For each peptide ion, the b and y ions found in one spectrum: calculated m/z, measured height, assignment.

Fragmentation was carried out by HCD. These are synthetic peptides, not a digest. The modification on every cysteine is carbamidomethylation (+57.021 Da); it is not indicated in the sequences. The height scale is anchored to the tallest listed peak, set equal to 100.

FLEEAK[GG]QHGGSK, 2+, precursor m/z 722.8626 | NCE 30
[261.160,88] "b2" / [348.188,49] "y4" / [390.202,32] "b3" / [485.247,58] "y5" / [528.265,33] "y9 2+" / [592.786,72] "y10 2+" /
[613.305,30] "y6" / [649.328,74] "y11 2+" / [832.420,31] "b6" / [855.443,71] "y7" / [926.480,59] "y8" / [1055.523,58] "y9" /
[1184.565,100] "y10"

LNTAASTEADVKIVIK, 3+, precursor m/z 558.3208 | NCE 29
[147.113,48] "y1" / [228.134,68] "b2" / [260.197,25] "y2" / [329.182,17] "b3" / [350.260,17] "y6 2+" / [359.265,13] "y3" /
[443.292,17] "y8 2+" / [472.349,11] "y4" / [507.813,3] "y9 2+" / [600.444,11] "y5" / [601.853,62] "y11 2+" / [637.372,100] "y12 2+" /
[672.890,62] "y13 2+" / [699.513,11] "y6" / [723.414,87] "y14 2+" / [780.436,36] "y15 2+" / [814.540,24] "y7" / [885.577,36] "y8" /
[1014.619,22] "y9" / [1115.667,19] "y10" / [1202.699,19] "y11" / [1273.736,6] "y12"

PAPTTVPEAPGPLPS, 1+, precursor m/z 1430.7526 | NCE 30
[169.097,2] "b2" / [203.103,8] "y2" / [266.150,2] "b3" / [367.198,6] "b4" / [413.239,4] "y4" / [468.245,8] "b5" /
[470.261,3] "y5" / [567.314,100] "y6" / [638.351,23] "y7" / [793.409,3] "b8" / [864.446,55] "y9" / [961.499,1] "b10" /
[963.515,3] "y10" / [1018.520,1] "b11" / [1228.657,4] "b13" / [1262.663,4] "y13"

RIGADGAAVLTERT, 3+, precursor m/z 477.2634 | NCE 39
[120.066,3] "y1" / [257.143,1] "b5 2+" / [270.192,1] "b2" / [276.167,17] "y2" / [285.653,3] "b6 2+" / [310.174,2] "y5 2+" /
[321.172,4] "b7 2+" / [327.214,2] "b3" / [398.251,6] "b4" / [405.209,41] "y3" / [506.257,99] "y4" / [513.278,49] "b5" /
[570.299,57] "b6" / [619.341,100] "y5" / [641.337,73] "b7" / [712.374,88] "b8" / [718.409,24] "y6" / [789.446,9] "y7" /
[811.442,19] "b9"

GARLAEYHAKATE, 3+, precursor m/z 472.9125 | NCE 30
[129.066,7] "b2" / [148.060,68] "y1" / [235.148,4] "b5 2+" / [249.108,23] "y2" / [285.167,6] "b3" / [299.669,3] "b6 2+" /
[328.672,37] "y6 2+" / [381.201,4] "b7 2+" / [410.203,37] "y7 2+" / [448.240,13] "y4" / [449.730,39] "b8 2+" / [469.288,16] "b5" /
[485.249,29] "b9 2+" / [519.277,50] "y5" / [549.296,31] "b10 2+" / [566.785,4] "y10 2+" / [584.815,45] "b11 2+" / [598.331,100] "b6" /
[635.339,27] "b12 2+" / [644.836,6] "y11 2+" / [656.336,21] "y6" / [761.394,56] "b7" / [898.453,5] "b8" / [969.490,7] "b9"

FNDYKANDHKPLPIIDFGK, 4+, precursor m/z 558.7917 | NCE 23
[262.119,26] "b2" / [290.160,11] "y5 2+" / [351.203,26] "y3" / [377.146,5] "b3" / [395.229,47] "y7 2+" / [466.230,37] "y4" /
[481.905,21] "b12 3+" / [500.297,5] "y9 2+" / [514.256,47] "b13 3+" / [551.951,84] "b14 3+" / [579.314,74] "y5" / [589.646,26] "b15 3+" /
[617.286,11] "b10 2+" / [619.340,32] "y16 3+" / [627.988,26] "b16 3+" / [632.874,11] "y11 2+" / [657.683,100] "y17 3+" / [692.398,16] "y6" /
[695.697,74] "y18 3+" / [696.018,79] "b18 3+" / [722.354,53] "b12 2+" / [789.451,21] "y7" / [827.423,26] "b14 2+" / [999.587,11] "y9"

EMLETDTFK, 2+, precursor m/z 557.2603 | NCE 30
[147.113,19] "y1" / [261.090,24] "b2" / [294.181,15] "y2" / [374.174,1] "b3" / [395.229,17] "y3" / [427.219,11] "y7 2+" /
[510.256,17] "y4" / [611.304,91] "y5" / [740.346,100] "y6" / [853.430,92] "y7" / [984.471,5] "y8"

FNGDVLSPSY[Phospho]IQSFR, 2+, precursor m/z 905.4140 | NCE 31
[175.119,5] "y1" / [262.119,10] "b2" / [319.140,4] "b3" / [322.187,3] "y2" / [409.219,6] "y3" / [434.167,15] "b4" /
[533.235,4] "b5" / [537.278,6] "y4" / [539.242,9] "y8 2+" / [582.758,3] "y9 2+" / [646.320,3] "b6" / [650.362,4] "y5" /
[733.352,2] "b7" / [893.392,2] "y6" / [980.424,6] "y7" / [1077.476,100] "y8" / [1164.509,80] "y9" / [1277.593,40] "y10" /
[1376.661,6] "y11" / [1491.688,2] "y12" / [1548.709,3] "y13"

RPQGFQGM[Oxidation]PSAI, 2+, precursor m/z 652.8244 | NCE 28
[132.102,2] "y1" / [203.139,6] "y2" / [254.161,4] "b2" / [290.171,2] "y3" / [382.220,2] "b3" / [386.198,8] "b7 2+" /
[387.224,52] "y4" / [459.716,30] "b8 2+" / [508.243,2] "b9 2+" / [534.259,2] "y5" / [551.759,12] "b10 2+" / [586.310,4] "b5" /
[587.277,10] "b11 2+" / [714.368,10] "b6" / [771.390,16] "b7" / [918.425,100] "b8" / [1102.510,5] "b10" / [1173.547,5] "b11"

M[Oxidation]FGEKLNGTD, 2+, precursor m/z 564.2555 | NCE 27
[134.045,29] "y1" / [235.092,29] "y2" / [292.114,13] "y3" / [295.111,52] "b2" / [352.133,10] "b3" / [406.157,8] "y4" /
[418.702,3] "b7 2+" / [447.213,3] "b8 2+" / [481.175,11] "b4" / [497.737,24] "b9 2+" / [519.241,3] "y5" / [609.270,4] "b5" /
[647.336,13] "y6" / [722.354,11] "b6" / [776.378,14] "y7" / [833.400,100] "y8" / [836.397,19] "b7" / [893.419,16] "b8" /
[980.468,22] "y9" / [994.466,8] "b9"

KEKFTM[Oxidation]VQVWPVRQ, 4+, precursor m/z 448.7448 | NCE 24
[250.153,11] "y4 2+" / [303.178,1] "y2" / [402.246,4] "y3" / [431.894,6] "b10 3+" / [440.733,3] "b7 2+" / [499.299,100] "y4" /
[504.763,18] "b8 2+" / [554.297,33] "b9 2+" / [555.292,6] "y13 3+" / [647.337,1] "b10 2+" / [685.378,3] "y5" / [880.460,2] "b7" /
[1008.518,1] "b8"

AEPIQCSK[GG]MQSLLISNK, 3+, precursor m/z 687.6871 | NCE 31
[147.113,29] "y1" / [201.087,60] "b2" / [261.156,24] "y2" / [298.140,9] "b3" / [348.188,100] "y3" / [411.224,4] "b4" /
[461.272,56] "y4" / [517.289,4] "y9 2+" / [574.356,56] "y5" / [638.358,7] "y10 2+" / [681.874,4] "y11 2+" / [687.440,22] "y6" /
[761.889,11] "y12 2+" / [774.472,67] "y7" / [825.919,11] "y13 2+" / [882.461,7] "y14 2+" / [902.531,32] "y8" / [930.987,42] "y15 2+" /
[1033.571,23] "y9" / [1275.709,4] "y10" / [1287.582,5] "b10" / [1362.741,5] "y11"

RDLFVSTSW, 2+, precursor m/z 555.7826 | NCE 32
[205.097,100] "y1" / [272.135,5] "b2" / [292.129,85] "y2" / [316.182,4] "b5 2+" / [359.698,3] "b6 2+" / [385.219,8] "b3" /
[393.177,3] "y3" / [532.288,52] "b4" / [631.356,62] "b5" / [718.388,33] "b6" / [819.436,49] "b7" / [906.468,72] "b8"

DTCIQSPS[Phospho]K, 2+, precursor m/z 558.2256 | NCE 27
[147.113,53] "y1" / [217.082,58] "b2" / [377.113,100] "b3" / [411.164,40] "y3" / [450.188,26] "y7 2+" / [490.197,40] "b4" /
[498.196,89] "y4" / [626.255,33] "y5" / [739.339,77] "y6" / [899.369,84] "y7"